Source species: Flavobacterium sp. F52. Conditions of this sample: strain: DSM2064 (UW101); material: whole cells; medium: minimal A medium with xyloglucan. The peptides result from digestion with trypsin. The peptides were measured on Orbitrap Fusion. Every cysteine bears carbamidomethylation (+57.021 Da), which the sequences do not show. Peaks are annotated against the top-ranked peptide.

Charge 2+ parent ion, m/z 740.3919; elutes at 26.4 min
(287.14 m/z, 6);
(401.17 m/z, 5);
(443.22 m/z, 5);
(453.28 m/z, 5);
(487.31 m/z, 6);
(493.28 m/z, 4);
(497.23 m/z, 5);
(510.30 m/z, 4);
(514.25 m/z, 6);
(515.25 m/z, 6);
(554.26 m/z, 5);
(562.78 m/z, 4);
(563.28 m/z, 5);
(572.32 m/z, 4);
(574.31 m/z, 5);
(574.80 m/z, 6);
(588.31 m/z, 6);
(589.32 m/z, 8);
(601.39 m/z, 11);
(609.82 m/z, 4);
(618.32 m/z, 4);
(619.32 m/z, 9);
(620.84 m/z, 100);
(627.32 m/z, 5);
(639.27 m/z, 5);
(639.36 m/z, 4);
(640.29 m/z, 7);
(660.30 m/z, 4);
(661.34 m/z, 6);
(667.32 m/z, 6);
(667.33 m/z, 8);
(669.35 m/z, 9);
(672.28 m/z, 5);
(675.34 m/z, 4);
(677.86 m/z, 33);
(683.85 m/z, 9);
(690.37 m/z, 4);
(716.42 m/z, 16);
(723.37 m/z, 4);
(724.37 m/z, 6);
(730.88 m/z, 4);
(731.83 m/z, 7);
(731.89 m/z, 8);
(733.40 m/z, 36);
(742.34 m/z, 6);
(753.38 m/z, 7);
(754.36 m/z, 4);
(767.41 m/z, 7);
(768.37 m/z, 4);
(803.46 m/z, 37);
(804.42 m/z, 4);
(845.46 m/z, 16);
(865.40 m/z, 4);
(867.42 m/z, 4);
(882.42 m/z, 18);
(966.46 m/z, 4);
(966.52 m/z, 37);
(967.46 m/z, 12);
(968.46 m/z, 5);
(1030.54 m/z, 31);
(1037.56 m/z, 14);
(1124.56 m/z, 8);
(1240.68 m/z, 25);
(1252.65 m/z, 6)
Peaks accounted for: 716.42 is y6, 803.46 is y7, 966.52 is y8, 1037.56 is y9, 1252.65 is y11, 683.85 is y12(2+), 443.22 is b4, 865.40 is b8, 574.31 is y10-H2O(2+), 574.80 is y10-NH3(2+), 618.32 is y11-NH3(2+), 675.34 is y12-NH3(2+), 497.23 is b5-NH3, 660.30 is b6-NH3, 731.89 is parent-NH3(2+), 401.17 is internal NSQA
Proposed peptides:
1. INSQAYSTQNLLK | 99%
Mods: none
Elemental formula: C64H106N18O22
Mass error: -2.5 ppm
Bond coverage: 7 of 12
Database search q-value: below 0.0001
Protein match: Uronate isomerase (uxaC, A0ABY0M246)
Protein positions: 135-147